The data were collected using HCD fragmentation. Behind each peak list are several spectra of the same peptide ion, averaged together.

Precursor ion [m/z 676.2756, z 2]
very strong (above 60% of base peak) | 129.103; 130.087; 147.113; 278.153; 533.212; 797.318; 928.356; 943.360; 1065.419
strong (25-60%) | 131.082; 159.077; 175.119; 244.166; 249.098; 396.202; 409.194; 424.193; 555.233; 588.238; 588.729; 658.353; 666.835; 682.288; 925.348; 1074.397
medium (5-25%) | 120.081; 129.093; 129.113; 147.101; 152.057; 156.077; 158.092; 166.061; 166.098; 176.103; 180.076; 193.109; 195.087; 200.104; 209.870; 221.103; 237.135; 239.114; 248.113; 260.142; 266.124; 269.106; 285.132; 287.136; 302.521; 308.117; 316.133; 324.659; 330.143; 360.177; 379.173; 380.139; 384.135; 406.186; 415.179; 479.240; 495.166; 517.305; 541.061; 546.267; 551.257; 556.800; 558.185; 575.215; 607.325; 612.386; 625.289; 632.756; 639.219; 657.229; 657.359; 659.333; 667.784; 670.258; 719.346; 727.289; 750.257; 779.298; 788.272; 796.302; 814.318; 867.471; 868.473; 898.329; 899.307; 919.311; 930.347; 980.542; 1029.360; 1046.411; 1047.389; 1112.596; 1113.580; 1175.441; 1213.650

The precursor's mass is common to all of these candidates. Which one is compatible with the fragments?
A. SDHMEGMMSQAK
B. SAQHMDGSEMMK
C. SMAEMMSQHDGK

The answer is B.

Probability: 0.99
Peak labels: y1-H2O (129.103); y1-NH3 (130.087); a2 (131.082); y1 (147.113); b2 (159.077); AQ internal (200.104); y2-H2O (260.142); QH internal (266.124); HM internal (269.106); y2 (278.153); b3 (287.136); HMD internal (384.135); a4 (396.202); b4-H2O (406.186); y3 (409.194); b4 (424.193); y9 2+ (533.212); b5 (555.233); y10-H2O 2+ (588.238); y10-NH3 2+ (588.729); y11 2+ (632.756); b6 (670.258); y6 (682.288); b7 (727.289); y7-H2O (779.298); b8-H2O (796.302); y7 (797.318); b8 (814.318); b9-H2O (925.348); y8 (928.356); b9 (943.360); a10 (1046.411); y9 (1065.419); b10 (1074.397)